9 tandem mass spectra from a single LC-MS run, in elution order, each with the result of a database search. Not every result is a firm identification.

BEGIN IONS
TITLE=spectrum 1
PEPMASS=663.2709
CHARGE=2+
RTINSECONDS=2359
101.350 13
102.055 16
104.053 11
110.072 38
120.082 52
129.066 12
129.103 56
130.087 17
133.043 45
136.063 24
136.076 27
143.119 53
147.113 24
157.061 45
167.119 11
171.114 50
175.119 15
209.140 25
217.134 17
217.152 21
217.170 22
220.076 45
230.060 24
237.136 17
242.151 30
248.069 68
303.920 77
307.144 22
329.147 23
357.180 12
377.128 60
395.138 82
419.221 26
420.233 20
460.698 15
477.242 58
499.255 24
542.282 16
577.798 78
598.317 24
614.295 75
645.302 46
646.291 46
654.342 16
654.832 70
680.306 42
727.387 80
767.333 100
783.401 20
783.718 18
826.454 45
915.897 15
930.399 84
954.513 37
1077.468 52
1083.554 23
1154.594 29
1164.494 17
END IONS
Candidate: C[Carbamidomethyl]SFYSTC[Carbamidomethyl]SGQK with an M+1 precursor
Reliability: high
Lower-ranked matches: none
Modified residues: carbamidomethylation on C1 and carbamidomethylation on C7
Calculated mass: 1323.5224 Da
Bond coverage: 7 of 10
Protein's organism: Mus musculus
Ion assignments: 120.082: immonium F, 129.103: y1-H2O, 130.087: y1-NH3, 133.043: a1, 136.076: immonium Y, 147.113: y1, 220.076: a2, 230.060: b2-H2O, 248.069: b2, 377.128: b3-H2O, 395.138: b3, 419.221: y4, 680.306: y6, 767.333: y7, 930.399: y8, 1077.468: y9, 1164.494: y10

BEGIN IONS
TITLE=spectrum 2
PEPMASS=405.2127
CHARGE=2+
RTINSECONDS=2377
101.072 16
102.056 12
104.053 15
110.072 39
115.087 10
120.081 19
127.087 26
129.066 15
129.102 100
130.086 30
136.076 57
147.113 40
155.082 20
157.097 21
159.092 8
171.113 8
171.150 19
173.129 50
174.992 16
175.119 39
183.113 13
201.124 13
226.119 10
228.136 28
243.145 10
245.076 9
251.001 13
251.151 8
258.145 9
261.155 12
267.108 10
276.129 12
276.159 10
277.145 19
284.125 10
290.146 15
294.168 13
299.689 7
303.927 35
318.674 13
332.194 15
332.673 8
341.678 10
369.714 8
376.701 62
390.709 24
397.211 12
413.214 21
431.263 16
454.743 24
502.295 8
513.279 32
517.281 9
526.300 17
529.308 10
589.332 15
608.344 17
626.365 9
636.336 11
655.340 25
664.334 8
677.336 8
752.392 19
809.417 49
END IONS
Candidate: GPELHEK
Reliability: high
Lower-ranked matches: none
Modified residues: none
Calculated mass: 808.4079 Da
Bond coverage: 6 of 6
Protein's organism: Mus musculus
Cleavage: one end was not made by the enzyme
Ion assignments: 102.056: immonium E, 110.072: immonium H, 127.087: a2, 129.102: y1-H2O, 130.086: y1-NH3, 147.113: y1, 155.082: b2, 258.145: y2-H2O, 276.159: y2, 284.125: b3, 376.701: y6(2+), 397.211: b4, 413.214: y3, 526.300: y4, 655.340: y5, 752.392: y6, 809.417: precursor

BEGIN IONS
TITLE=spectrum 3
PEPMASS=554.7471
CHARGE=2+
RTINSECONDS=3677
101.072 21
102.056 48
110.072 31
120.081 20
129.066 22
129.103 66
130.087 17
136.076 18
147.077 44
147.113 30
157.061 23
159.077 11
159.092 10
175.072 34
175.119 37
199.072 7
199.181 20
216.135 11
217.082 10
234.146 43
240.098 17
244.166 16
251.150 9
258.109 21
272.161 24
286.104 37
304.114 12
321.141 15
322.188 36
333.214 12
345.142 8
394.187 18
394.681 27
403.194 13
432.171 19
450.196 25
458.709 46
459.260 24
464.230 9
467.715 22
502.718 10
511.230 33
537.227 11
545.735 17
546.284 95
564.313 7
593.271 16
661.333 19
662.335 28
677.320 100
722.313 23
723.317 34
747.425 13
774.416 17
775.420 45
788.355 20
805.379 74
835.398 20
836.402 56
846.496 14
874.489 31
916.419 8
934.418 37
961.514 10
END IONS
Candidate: SSEQMSHFR
Reliability: high
Lower-ranked matches: none
Modified residues: none
Calculated mass: 1107.4767 Da
Bond coverage: 7 of 8
Protein's organism: Mus musculus
Cleavage: one end was not made by the enzyme
Ion assignments: 101.072: immonium Q, 102.056: immonium E, 110.072: immonium H, 120.081: immonium F, 147.077: a2, 157.061: b2-H2O, 175.072: b2, 175.119: y1, 199.072: internal SE-H2O, 217.082: internal SE, 240.098: internal EQ-H2O, 258.109: internal EQ, 286.104: b3-H2O, 304.114: b3, 322.188: y2, 345.142: internal SEQ, 394.187: y6-H2O(2+), 394.681: y6-NH3(2+), 403.194: y6(2+), 432.171: b4, 458.709: y7-H2O(2+), 467.715: y7(2+), 502.718: y8-NH3(2+), 511.230: y8(2+), 546.284: y4, 677.320: y5, 788.355: y6-NH3, 805.379: y6, 916.419: y7-H2O, 934.418: y7

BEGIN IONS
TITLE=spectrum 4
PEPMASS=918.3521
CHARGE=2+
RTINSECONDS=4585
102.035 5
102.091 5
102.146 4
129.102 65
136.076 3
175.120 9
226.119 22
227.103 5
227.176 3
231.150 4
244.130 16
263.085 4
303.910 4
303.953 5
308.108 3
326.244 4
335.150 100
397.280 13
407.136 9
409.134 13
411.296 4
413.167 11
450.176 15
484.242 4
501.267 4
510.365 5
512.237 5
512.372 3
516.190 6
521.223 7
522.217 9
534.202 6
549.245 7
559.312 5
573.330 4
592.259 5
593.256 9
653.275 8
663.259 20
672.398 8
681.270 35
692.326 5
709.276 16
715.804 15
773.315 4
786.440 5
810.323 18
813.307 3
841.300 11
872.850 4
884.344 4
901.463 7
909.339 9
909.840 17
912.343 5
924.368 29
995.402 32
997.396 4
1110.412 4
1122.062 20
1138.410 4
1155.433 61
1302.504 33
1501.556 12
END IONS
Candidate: C[Pyro-carbamidomethyl]FDKFC[Carbamidomethyl]ANTC[Carbamidomethyl]VDC[Carbamidomethyl]R
Reliability: medium
Lower-ranked matches: none
Ion assignments: 175.120: y1, 244.130: internal DK, 263.085: a2, 308.108: internal FC[Carbamidomethyl], 335.150: y2, 450.176: y3, 516.190: b4-H2O, 534.202: b4, 549.245: y4, 653.275: a5, 663.259: b5-H2O, 681.270: b5, 709.276: y5, 715.804: y11(2+), 773.315: y12(2+), 810.323: y6, 813.307: a6, 841.300: b6, 884.344: a7, 909.339: precursor-H2O(2+), 909.840: precursor-NH3(2+), 912.343: b7, 924.368: y7, 995.402: y8, 1110.412: b9-NH3, 1138.410: y9-NH3, 1155.433: y9, 1302.504: y10, 1501.556: b12

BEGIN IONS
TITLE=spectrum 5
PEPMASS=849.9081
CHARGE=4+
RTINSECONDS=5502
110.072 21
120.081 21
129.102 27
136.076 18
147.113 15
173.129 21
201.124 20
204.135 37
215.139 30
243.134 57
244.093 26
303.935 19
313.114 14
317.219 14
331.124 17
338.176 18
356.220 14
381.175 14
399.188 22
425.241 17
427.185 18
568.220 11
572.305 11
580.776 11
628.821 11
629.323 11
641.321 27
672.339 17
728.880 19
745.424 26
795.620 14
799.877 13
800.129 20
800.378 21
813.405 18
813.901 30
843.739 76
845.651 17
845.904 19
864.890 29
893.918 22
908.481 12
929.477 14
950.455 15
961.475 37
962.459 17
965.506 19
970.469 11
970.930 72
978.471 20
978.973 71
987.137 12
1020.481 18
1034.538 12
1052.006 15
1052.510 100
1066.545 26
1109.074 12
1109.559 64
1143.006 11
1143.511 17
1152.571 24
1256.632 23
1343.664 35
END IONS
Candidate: SLHTLFGDKLC[Carbamidomethyl]AIPN[Deamidated]LRENYGELADC[Carbamidomethyl]C[Carbamidomethyl]TK
Reliability: medium
Lower-ranked matches: SLHTLFGDKLC[Carbamidomethyl]AIPNLREN[Deamidated]YGELADC[Carbamidomethyl]C[Carbamidomethyl]TK (very low)
Localization is not certain.
Protein's organism: Mus musculus
Ion assignments (top candidate): 110.072: immonium H, 120.081: immonium F, 129.102: y1-H2O, 136.076: immonium Y, 147.113: y1, 173.129: a2, 201.124: b2, 338.176: b3, 568.220: y4, 672.339: b12(2+), 728.880: b13(2+), 799.877: y27(4+), 800.129: y27(4+) M+1, 800.378: y27(4+) M+2, 845.651: precursor-NH3(4+), 845.904: precursor-NH3(4+) M+1, 864.890: y14(2+), 970.930: y16(2+), 1020.481: y26(3+), 1143.006: y19(2+), 1143.511: y19(2+) M+1, 1256.632: b22-H2O(2+), 1343.664: b12

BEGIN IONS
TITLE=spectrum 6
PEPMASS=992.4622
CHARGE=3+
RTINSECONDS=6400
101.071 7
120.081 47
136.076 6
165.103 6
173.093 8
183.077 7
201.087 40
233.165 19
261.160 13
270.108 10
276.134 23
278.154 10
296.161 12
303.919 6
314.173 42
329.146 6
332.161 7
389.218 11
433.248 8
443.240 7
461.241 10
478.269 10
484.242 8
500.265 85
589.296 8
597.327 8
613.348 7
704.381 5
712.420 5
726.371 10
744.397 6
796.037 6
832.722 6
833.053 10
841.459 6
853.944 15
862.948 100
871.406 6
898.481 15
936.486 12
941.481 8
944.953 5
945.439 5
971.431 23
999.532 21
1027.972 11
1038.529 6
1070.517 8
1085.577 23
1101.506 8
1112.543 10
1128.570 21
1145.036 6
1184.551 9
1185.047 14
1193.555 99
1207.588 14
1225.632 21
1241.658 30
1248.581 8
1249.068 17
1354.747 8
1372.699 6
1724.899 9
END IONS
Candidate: ISMKM[Oxidation]WKLSSGMSRPPAN[Deamidated]AETFSC[Carbamidomethyl]NK
Reliability: very low
Lower-ranked matches: ISM[Oxidation]KMWKLSSGMSRPPAN[Deamidated]AETFSC[Carbamidomethyl]NK (very low); ISMKM[Oxidation]WKLSSGMSRPPANAETFSC[Carbamidomethyl]N[Deamidated]K (very low)
Localization is not certain.
Ion assignments (top candidate): 120.081: immonium F, 261.160: y2, 332.161: b3, 443.240: b4-NH3, 461.241: b7(2+), 589.296: b5-H2O, 971.431: y18(2+), 1027.972: y19(2+), 1185.047: y21(2+)

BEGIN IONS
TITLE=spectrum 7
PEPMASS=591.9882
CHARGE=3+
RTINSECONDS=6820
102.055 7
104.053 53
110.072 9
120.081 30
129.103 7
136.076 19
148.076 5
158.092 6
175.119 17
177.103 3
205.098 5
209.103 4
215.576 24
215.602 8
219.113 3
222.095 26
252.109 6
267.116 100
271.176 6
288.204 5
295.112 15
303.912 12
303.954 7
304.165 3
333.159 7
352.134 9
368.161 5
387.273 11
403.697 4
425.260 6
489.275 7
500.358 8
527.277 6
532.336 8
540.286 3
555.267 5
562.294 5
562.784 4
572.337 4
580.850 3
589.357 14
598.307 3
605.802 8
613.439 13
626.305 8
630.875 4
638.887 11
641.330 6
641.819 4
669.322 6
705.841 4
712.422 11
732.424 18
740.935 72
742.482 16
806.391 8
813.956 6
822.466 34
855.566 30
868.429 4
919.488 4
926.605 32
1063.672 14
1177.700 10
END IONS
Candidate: unidentified

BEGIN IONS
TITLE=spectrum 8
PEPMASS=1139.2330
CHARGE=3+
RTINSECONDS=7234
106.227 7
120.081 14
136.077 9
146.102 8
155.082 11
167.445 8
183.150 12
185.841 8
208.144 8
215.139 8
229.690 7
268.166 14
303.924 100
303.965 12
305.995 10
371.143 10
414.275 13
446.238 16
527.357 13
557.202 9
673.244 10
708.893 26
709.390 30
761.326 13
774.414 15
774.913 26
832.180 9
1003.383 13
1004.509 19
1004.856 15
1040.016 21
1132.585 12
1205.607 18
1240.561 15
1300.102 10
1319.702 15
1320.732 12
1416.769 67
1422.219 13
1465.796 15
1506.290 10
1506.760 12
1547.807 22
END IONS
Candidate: LDDQSEDEALELEGPLIMPGSGTDVLYIGPLK with an M+1 precursor
Reliability: low
Lower-ranked matches: none
Ion assignments: 136.077: immonium Y, 268.166: internal GPL, 414.275: y4, 527.357: y5, 708.893: y14(2+), 709.390: y14(2+) M+1, 774.414: y15(2+), 774.913: y15(2+) M+1, 1003.383: b9, 1319.702: y13, 1416.769: y14, 1547.807: y15

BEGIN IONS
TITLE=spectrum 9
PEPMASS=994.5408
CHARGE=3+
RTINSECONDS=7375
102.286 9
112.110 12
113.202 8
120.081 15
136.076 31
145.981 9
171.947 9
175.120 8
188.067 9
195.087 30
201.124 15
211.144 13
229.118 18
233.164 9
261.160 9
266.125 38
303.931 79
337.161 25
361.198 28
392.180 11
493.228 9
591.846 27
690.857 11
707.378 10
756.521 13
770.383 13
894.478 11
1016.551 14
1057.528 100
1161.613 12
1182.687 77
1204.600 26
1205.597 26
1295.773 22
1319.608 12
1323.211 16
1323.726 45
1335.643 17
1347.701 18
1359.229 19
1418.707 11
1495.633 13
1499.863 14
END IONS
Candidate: GHAAPILYAVW[Dioxidation]AEAGFLPEAELLNLRK
Reliability: very low
Lower-ranked matches: none
Ion assignments: 120.081: immonium F, 136.076: immonium Y, 195.087: b2, 266.125: b3, 337.161: b4, 591.846: y10(2+), 756.521: y6, 770.383: b15(2+), 894.478: b9, 1161.613: y20(2+), 1182.687: y10, 1295.773: y11, 1323.211: y23(2+), 1499.863: y13

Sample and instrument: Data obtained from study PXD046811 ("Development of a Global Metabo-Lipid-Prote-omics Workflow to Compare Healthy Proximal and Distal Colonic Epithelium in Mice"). Source species: Mus musculus. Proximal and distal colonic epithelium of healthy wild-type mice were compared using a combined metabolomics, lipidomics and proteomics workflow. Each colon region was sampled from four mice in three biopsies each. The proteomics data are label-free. Sample details: genotype: wild type; health: healthy. The digesting enzyme was trypsin. Spectra were recorded on Q Exactive HF-X using HCD fragmentation.